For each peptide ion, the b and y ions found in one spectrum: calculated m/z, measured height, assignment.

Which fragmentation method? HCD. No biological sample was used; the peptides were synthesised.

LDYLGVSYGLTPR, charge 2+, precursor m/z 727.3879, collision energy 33
175.119,286 (y1);
229.118,209 (b2);
272.172,112 (y2);
373.219,74 (y3);
392.182,290 (b3);
543.325,81 (y5);
706.388,518 (y6);
793.420,583 (y7);
892.489,186 (y8);
949.510,1000 (y9);
1062.594,279 (y10);
1225.658,76 (y11)

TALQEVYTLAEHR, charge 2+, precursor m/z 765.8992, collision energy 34
173.092,332 (b2);
175.119,348 (y1);
286.176,128 (b3);
312.178,310 (y2);
414.235,68 (b4);
441.220,83 (y3);
512.258,210 (y4);
543.277,106 (b5);
625.342,193 (y5);
642.346,25 (b6);
679.857,22 (y11^2);
726.389,338 (y6);
889.453,1000 (y7);
988.521,521 (y8);
1117.564,707 (y9);
1245.622,359 (y10);
1358.706,74 (y11)

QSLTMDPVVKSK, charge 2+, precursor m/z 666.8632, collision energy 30
147.113,60 (y1);
216.098,190 (b2);
234.145,230 (y2);
329.182,110 (b3);
329.218,20 (y6^2);
362.240,300 (y3);
386.732,20 (y7^2);
430.230,40 (b4);
452.252,30 (y8^2);
461.308,130 (y4);
502.776,100 (y9^2);
559.318,60 (y10^2);
560.377,20 (y5);
593.810,50 (b11^2);
602.834,60 (y11^2);
657.429,1000 (y6);
676.297,60 (b6);
772.456,370 (y7);
903.497,340 (y8);
971.487,30 (b9);
1004.544,390 (y9);
1117.629,200 (y10);
1186.614,20 (b11);
1204.661,80 (y11)

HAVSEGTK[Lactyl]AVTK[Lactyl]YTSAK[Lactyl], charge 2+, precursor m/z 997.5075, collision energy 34
110.071,123 (Imm-H);
209.103,251 (b2);
219.134,1000 (y1);
290.171,670 (y2);
308.172,150 (b3);
377.203,263 (y3);
395.204,63 (b4);
477.238,68 (b9^2);
478.251,163 (y4);
524.246,92 (b5);
581.268,50 (b6);
641.314,97 (y5);
682.315,117 (b7);
882.432,277 (b8);
953.469,475 (b9);
1052.537,539 (b10);
1153.585,243 (b11);
1353.701,136 (b12);
1516.764,121 (b13);
1617.812,50 (b14)

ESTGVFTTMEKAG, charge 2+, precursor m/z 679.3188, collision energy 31
147.076,80 (y2);
217.082,110 (b2);
275.171,360 (y3);
318.130,30 (b3);
375.151,130 (b4);
404.214,180 (y4);
474.219,100 (b5);
535.254,180 (y5);
571.282,30 (y11^2);
636.302,310 (y6);
737.350,470 (y7);
884.418,1000 (y8);
983.487,110 (y9);
1040.508,210 (y10);
1141.556,110 (y11)

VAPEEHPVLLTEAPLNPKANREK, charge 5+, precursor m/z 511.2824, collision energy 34
147.113,199 (y1);
171.113,399 (b2);
389.560,262 (y10^3);
413.239,102 (y11^3);
421.746,362 (y7^2);
478.767,432 (y8^2);
535.309,142 (y9^2);
583.836,1000 (y10^2);
619.354,193 (y11^2);
734.399,234 (y13^2);
842.484,513 (y7);
847.483,70 (y15^2);
956.527,228 (y8);
972.515,134 (b9);
1069.611,117 (y9);
1166.664,153 (y10)